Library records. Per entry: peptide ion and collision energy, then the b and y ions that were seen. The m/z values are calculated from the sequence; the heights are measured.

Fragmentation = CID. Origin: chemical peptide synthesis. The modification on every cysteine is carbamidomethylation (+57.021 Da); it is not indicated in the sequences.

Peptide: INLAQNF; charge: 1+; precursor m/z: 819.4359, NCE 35
#1 654.357 [1000] [b6]
#2 540.314 [680] [b5]
#3 408.188 [340] [y3]
#4 592.309 [340] [y5]
#5 479.225 [180] [y4]
#6 412.255 [160] [b4]
#7 341.218 [110] [b3]
#8 280.129 [50] [y2]
#9 706.352 [40] [y6]

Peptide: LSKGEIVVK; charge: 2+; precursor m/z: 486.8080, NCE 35
#1 386.750 [1000] [y7(2+)]
#2 644.398 [860] [y6]
#3 430.266 [830] [y8(2+)]
#4 772.493 [240] [y7]
#5 826.503 [210] [b8]
#6 727.435 [170] [b7]
#7 458.334 [160] [y4]
#8 246.181 [110] [y2]
#9 859.525 [110] [y8]
#10 147.113 [70] [y1]
#11 201.123 [60] [b2]
#12 345.250 [60] [y3]
#13 515.282 [60] [b5]
#14 587.376 [60] [y5]
#15 628.366 [50] [b6]
#16 329.218 [40] [b3]
#17 294.192 [20] [y5(2+)]
#18 229.670 [10] [y4(2+)]
#19 364.221 [10] [b7(2+)]

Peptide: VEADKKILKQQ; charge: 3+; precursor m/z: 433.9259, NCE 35
#1 536.330 [1000] [y9(2+)]
#2 600.851 [750] [y10(2+)]
#3 443.298 [390] [y7(2+)]
#4 229.118 [230] [b2]
#5 415.182 [190] [b4]
#6 516.314 [120] [y4]
#7 500.811 [90] [y8(2+)]
#8 629.398 [90] [y5]
#9 379.250 [80] [y6(2+)]
#10 392.732 [80] [b7(2+)]
#11 315.203 [60] [y5(2+)]
#12 403.230 [60] [y3]
#13 577.351 [60] [b10(2+)]
#14 671.372 [40] [b6]
#15 147.076 [30] [y1]
#16 336.190 [30] [b6(2+)]
#17 513.321 [30] [b9(2+)]
#18 757.493 [30] [y6]
#19 202.119 [20] [y3(2+)]
#20 275.135 [20] [y2]
#21 300.155 [20] [b3]
#22 543.277 [10] [b5]

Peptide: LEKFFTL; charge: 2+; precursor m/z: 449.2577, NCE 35
#1 655.381 [1000] [y5]
#2 243.134 [390] [b2]
#3 766.413 [380] [b6]
#4 784.424 [220] [y6]
#5 383.710 [180] [b6(2+)]
#6 665.366 [160] [b5]
#7 233.150 [130] [y2]
#8 371.229 [80] [b3]
#9 132.102 [50] [y1]
#10 518.297 [50] [b4]
#11 527.286 [40] [y4]
#12 380.218 [30] [y3]
#13 392.716 [30] [y6(2+)]

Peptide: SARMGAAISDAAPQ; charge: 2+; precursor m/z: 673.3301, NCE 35
#1 1102.531 [1000] [b12]
#2 244.129 [350] [y2]
#3 758.398 [160] [b8]
#4 600.296 [150] [b13(2+)]
#5 645.314 [110] [b7]
#6 1031.483 [110] [y11]
#7 588.262 [90] [y6]
#8 315.166 [50] [y3]
#9 551.769 [50] [b12(2+)]
#10 629.814 [50] [y13(2+)]
#11 574.277 [30] [b6]
#12 845.430 [30] [b9]
#13 960.457 [30] [b10]
#14 501.230 [20] [y5]
#15 594.296 [20] [y12(2+)]
#16 701.346 [20] [y7]
#17 772.384 [20] [y8]
#18 1199.584 [20] [b13]
#19 423.219 [10] [b9(2+)]
#20 503.239 [10] [b5]
#21 843.421 [10] [y9]
#22 900.442 [10] [y10]

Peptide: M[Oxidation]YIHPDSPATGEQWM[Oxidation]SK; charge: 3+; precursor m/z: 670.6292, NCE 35
#1 658.302 [1000] [b5]
#2 567.260 [630] [y4]
#3 491.719 [500] [y8(2+)]
#4 881.382 [500] [y7]
#5 565.253 [490] [b10(2+)]
#6 722.314 [450] [b13(2+)]
#7 888.871 [400] [b15(2+)]
#8 695.318 [390] [y5]
#9 514.729 [320] [b9(2+)]
#10 1028.451 [300] [b9]
#11 824.361 [240] [y6]
#12 982.430 [230] [y8]
#13 575.763 [210] [y10(2+)]
#14 850.391 [210] [y15(2+)]
#15 860.361 [210] [b7]
#16 815.354 [200] [b14(2+)]
#17 932.387 [190] [b16(2+)]
#18 381.180 [180] [y3]
#19 441.195 [160] [y7(2+)]
#20 593.763 [160] [b11(2+)]
#21 561.249 [140] [b4]
#22 725.319 [100] [y13(2+)]
#23 1129.498 [90] [b10]
#24 234.145 [80] [y2]
#25 424.190 [80] [b3]
#26 479.210 [80] [b8(2+)]
#27 619.280 [60] [y11(2+)]
#28 773.329 [60] [b6]
#29 348.163 [50] [y5(2+)]
#30 412.684 [40] [y6(2+)]
#31 430.684 [40] [b7(2+)]
#32 793.849 [40] [y14(2+)]
#33 311.106 [30] [b2]
#34 1053.467 [30] [y9]
#35 1186.520 [30] [b11]
#36 387.168 [20] [b6(2+)]
#37 527.237 [20] [y9(2+)]
#38 1315.562 [20] [b12]

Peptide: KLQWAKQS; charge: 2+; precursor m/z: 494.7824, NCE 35
#1 755.456 [1000] [b6]
#2 442.261 [630] [b7(2+)]
#3 433.241 [610] [y4]
#4 860.462 [430] [y7]
#5 619.320 [410] [y5]
#6 627.361 [300] [b5]
#7 747.378 [290] [y6]
#8 217.124 [180] [y4(2+)]
#9 370.245 [180] [b3]
#10 234.108 [170] [y2]
#11 362.203 [150] [y3]
#12 242.186 [140] [b2]
#13 556.324 [110] [b4]
#14 430.735 [40] [y7(2+)]
#15 310.164 [30] [y5(2+)]
#16 378.232 [30] [b6(2+)]
#17 374.193 [20] [y6(2+)]
#18 314.184 [10] [b5(2+)]